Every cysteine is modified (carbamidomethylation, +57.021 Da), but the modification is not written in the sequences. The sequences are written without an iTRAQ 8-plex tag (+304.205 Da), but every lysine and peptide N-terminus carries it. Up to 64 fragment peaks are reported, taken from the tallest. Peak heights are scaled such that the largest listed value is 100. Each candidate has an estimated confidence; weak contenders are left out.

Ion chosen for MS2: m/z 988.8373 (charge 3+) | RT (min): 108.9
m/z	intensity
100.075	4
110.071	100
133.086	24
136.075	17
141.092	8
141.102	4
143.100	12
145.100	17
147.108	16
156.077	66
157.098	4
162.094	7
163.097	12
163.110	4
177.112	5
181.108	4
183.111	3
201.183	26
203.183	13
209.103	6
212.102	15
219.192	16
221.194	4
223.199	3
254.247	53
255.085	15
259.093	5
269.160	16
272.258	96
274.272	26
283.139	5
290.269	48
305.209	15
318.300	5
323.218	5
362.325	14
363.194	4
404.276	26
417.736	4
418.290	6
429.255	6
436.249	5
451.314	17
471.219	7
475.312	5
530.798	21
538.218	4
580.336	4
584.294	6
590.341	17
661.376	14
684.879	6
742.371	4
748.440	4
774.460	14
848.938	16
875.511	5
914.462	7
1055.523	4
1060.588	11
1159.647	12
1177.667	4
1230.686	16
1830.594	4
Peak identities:
y1	156.077
y2	269.160
y4	471.219
y5	584.294
y7	742.371
b1	404.276
b2	475.312
b3	590.341
b4	661.376
b5	774.460
b6	875.511
b8	1060.588
b9	1159.647
b10	1230.686
b14++	848.938
b15++	914.462
b18++	1055.523
internal PNA	283.139
imm H	110.071
intact tag	305.209
Proposed sequence: VADALTNAVAHVDDMPNALSALSDLH
Probability: 99%
Molecular formula: C120[13C]7H206N35[15N]O43S; Calculated mass: 2963.4965 Da; Error: -2.2 ppm; Explained intensity: 39%; Cleavages seen: 17 of 25; Protein's organism: Homo sapiens; Measured neutral mass: 2963.490 Da; Order not shown by the fragments: N7-A8, H11-D14, P16-A18, S20-A21, S23-D24

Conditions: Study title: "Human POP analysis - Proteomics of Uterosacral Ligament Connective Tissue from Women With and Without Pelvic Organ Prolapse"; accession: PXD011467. Origin (species): Homo sapiens. Experimental condition: material: uterosacral ligament connective tissue. The peptides result from digestion with trypsin. The instrument used was Q Exactive.